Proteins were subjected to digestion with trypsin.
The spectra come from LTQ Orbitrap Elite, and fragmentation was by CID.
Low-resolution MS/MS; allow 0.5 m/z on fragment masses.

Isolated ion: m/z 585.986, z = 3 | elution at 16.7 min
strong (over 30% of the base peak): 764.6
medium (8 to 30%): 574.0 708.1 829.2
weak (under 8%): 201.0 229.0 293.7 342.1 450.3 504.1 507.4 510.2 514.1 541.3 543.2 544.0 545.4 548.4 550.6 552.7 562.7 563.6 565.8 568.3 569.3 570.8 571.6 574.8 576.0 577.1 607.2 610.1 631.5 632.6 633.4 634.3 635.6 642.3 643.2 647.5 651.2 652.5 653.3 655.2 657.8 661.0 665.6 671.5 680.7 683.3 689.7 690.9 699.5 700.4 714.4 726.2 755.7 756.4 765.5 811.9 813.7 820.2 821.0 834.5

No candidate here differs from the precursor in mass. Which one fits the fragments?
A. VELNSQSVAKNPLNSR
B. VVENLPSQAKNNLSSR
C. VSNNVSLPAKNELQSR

A - VELNSQSVAKNPLNSR. Count of matched b and y ions: 14 for A, 7 for B and 7 for C.

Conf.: almost certain, 99%
Ions assigned:
- 700.4: y6
- 450.3: y8(2+)
- 607.2: y11(2+)
- 651.2: y12(2+)
- 708.1: y13(2+)
- 764.6: y14(2+)
- 829.2: y15(2+)
- 229.0: b2
- 568.3: y5-18
- 201.0: a2